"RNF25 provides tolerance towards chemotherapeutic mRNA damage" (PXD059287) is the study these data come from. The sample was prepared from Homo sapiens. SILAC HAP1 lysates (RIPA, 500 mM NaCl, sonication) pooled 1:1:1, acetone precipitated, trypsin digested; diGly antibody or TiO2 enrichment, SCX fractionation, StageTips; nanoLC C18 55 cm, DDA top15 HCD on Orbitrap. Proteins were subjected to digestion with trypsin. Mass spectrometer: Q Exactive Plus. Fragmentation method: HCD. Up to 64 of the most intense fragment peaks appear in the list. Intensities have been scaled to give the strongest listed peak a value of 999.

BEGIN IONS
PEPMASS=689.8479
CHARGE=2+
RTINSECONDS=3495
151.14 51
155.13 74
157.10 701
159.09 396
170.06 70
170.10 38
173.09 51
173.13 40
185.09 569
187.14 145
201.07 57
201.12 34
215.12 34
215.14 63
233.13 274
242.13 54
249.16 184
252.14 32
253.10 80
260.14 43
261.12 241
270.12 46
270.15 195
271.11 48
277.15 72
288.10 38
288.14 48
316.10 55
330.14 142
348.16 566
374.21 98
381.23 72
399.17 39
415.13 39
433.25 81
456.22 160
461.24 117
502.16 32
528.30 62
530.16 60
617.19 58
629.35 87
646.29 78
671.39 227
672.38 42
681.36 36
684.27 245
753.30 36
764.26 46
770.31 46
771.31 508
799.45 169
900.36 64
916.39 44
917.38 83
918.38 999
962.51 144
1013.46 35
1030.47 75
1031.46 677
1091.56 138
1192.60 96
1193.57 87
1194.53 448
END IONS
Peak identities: 151.14 = y1, 528.30 = y4, 629.35 = y5, 799.45 = y7, 962.51 = y8, 1091.56 = y9, 1192.60 = y10, 288.14 = b2, 270.12 = b2-H2O, 399.17 = b3-H2O, 260.14 = a2, 159.09 = W immonium
Peptide: WTEYGLTFTEK[Label:2H(4)] (confidence 0.90)
Modifications: a SILAC label on K11; Mass error: +4.2 ppm; Matched intensity: 14%; Cleavages seen: 7 of 10; Species: Homo sapiens; Neutral mass: 1377.681 Da